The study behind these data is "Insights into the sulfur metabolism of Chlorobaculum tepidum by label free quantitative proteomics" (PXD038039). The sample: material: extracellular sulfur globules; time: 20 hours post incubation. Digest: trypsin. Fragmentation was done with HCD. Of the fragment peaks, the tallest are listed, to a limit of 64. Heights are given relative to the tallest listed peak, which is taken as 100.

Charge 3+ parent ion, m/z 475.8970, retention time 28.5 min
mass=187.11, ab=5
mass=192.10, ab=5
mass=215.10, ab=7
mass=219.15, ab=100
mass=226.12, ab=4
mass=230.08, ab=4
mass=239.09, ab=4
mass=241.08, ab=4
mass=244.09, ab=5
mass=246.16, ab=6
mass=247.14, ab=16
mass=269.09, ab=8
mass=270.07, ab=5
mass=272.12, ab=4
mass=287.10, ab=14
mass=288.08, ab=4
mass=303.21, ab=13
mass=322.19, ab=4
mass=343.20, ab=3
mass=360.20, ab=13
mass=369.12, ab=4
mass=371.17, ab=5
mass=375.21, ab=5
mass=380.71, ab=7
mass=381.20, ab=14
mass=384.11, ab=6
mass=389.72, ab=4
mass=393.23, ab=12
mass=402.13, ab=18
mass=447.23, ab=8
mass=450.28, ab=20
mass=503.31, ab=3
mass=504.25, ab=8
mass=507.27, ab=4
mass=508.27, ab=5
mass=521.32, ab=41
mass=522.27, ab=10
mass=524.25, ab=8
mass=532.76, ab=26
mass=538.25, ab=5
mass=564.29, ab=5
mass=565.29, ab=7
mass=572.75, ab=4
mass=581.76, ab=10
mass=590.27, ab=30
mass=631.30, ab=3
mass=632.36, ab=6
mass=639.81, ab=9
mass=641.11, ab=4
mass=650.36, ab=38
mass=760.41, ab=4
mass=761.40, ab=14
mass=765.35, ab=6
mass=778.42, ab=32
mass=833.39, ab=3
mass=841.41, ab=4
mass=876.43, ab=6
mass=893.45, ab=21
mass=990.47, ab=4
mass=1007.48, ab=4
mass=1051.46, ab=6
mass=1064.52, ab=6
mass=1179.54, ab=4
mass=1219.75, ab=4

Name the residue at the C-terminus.
Lysine, symbol K.

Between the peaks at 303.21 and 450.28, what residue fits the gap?
A difference of 147.07 is observed; it matches phenylalanine (F), residue mass 147.07.

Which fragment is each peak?
303.21 (y2 +RK); 450.28 (y3 +F); 521.32 (y4 +A); 650.36 (y5 +E); 778.42 (y6 +Q); 389.72 (y6++); 893.45 (y7 +D); 447.23 (y7++); 504.25 (y8++ +N); 1064.52 (y9 +G); 532.76 (y9++); 1179.54 (y10 +D); 590.27 (y10++); 639.81 (y11++ +V); 247.14 (b2 +FV); 503.31 (y4-H2O); 632.36 (y5-H2O); 760.41 (y6-H2O); 761.40 (y6-NH3); 380.71 (y6-H2O++); 381.20 (y6-NH3++); 876.43 (y7-NH3); 990.47 (y8-NH3); 524.25 (y9-NH3++); 581.76 (y10-NH3++); 631.30 (y11-NH3++); 219.15 (a2); 187.11 (int(VD-CO)); 215.10 (int(VD)); 230.08 (int(ND)); 244.09 (int(DQ)); 272.12 (int(VDG)); 287.10 (int(DGN)); 375.21 (int(AFR)); 402.13 (int(DGND))

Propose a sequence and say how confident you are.
FVDGNDQEAFRK
Assignment confidence: 0.99

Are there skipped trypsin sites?
Yes: after R11 (1 in all).

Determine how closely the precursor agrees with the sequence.
From the calculated m/z, 475.8968, an error of +0.5 ppm follows.